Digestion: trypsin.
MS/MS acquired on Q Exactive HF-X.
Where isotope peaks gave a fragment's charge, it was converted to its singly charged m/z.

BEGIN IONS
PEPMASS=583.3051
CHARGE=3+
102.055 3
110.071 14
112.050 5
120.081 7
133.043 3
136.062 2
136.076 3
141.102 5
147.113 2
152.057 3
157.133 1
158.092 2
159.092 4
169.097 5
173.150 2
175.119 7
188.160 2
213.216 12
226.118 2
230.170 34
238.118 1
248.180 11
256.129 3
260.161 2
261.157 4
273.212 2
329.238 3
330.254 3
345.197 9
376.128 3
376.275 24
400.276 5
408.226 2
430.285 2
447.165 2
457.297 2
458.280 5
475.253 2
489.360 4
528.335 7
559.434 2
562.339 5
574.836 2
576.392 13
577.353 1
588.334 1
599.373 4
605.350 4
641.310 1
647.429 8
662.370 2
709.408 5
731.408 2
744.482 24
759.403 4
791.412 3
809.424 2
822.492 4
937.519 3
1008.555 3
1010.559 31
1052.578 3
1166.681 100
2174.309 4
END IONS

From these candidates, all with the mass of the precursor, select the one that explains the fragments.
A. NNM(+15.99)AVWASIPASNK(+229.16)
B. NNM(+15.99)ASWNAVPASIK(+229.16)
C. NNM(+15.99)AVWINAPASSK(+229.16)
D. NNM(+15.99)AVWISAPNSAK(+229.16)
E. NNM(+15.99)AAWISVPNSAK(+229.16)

B; NNM(+15.99)ASWNAVPASIK(+229.16). Ion types: b and y; matched: 4 for A, 7 for B, 3 for C, 3 for D and 3 for E.

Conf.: very high
Fragment ions:
y1: 376.28
y2: 489.36
y3: 576.39
y4: 647.43
y5: 744.48
b3: 376.13
b4: 447.17
Imm-W: 159.09
cleaved tag: 230.17